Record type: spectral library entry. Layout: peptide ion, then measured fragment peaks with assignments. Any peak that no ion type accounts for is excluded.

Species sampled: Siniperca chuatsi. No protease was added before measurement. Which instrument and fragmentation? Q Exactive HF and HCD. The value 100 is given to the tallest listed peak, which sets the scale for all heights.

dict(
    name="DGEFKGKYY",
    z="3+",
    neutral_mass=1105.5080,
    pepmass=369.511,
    m_z=np.array([102.0554,120.0810,136.0758,145.0605,155.0451,159.0766,173.0557,182.0812,186.1239,187.0712,276.1707,314.2181,329.6816,345.1445,349.1864,403.2154,458.7318,459.2264,461.2896,473.2410,496.2473,530.2613,658.3566,805.4188]),
    RelativeIntensity=np.array([18,45,100,8,7,9,5,30,16,7,11,5,7,17,11,17,18,5,5,4,5,22,11,3]),
    ion=["immonium E","immonium F","immonium Y","a2","b2-H2O","int(GE-CO)","b2","y1","int(KG)","int(GE)","int(FK)","int(KGK)","y5++","y2","int(GKY)","y6++","y7-H2O++","y7-NH3++","int(FKGK)","y3","y8++","y4","y5","y6"]
)
How sure: 99%

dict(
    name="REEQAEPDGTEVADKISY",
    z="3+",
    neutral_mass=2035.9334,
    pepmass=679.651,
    m_z=np.array([101.0714,102.0555,136.0759,182.0813,269.1131,270.1105,298.1394,315.1665,357.2160,428.2505,543.2482,586.2916,614.2822,625.3239,696.3568,715.3350,743.3307,778.4043,795.4214,955.3992,1242.5248]),
    RelativeIntensity=np.array([13,63,48,49,42,16,12,13,10,18,19,11,32,13,29,19,100,13,14,12,11]),
    ion=["immonium Q","immonium E","immonium Y","y1","y2","int(PDG)","int(AEP)","int(ADK)","int(DKI)","int(ADKI)","b4","a5","b5","y5","y6","a6","b6","y7-NH3","y7","b8","b11"]
)
How sure: 99%

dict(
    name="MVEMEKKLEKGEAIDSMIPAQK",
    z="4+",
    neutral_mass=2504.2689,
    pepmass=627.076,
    m_z=np.array([101.0715,102.0553,104.0532,129.1024,130.0861,141.1019,147.1130,169.0973,186.1239,187.0721,191.0849,201.1233,203.1213,219.0794,222.1344,229.1188,231.1167,257.1610,258.1092,258.1448,261.0904,275.1713,278.6755,297.1556,315.1671,346.2088,360.1581,425.2522,426.2375,443.2612,556.3469,687.3800,752.3799,774.4163,808.9211,866.4360,889.4462,900.9457,909.9550,966.4716,975.4752]),
    RelativeIntensity=np.array([6,5,32,36,3,4,6,6,3,3,3,6,50,4,20,6,19,8,3,15,3,11,4,20,4,10,11,3,4,100,16,4,8,7,5,4,7,6,11,4,8]),
    ion=["immonium Q","immonium E","immonium M","y1-H2O","y1-NH3","int(PA-CO)","y1","int(PA)","int(KG)","int(GE)","int(SM-CO)","int(VE-CO)","a2","int(SM)","y4++","int(VE)","b2","y2-H2O","int(GEA)","y2-NH3","int(EM)","y2","y5++","int(PAQ)","int(EKG)","y3","b3","y4-H2O","y4-NH3","y4","y5","y6","b13++","y7","b14++","b15++","y8","b16-H2O++","b16++","b17-H2O++","b17++"]
)
How sure: 99%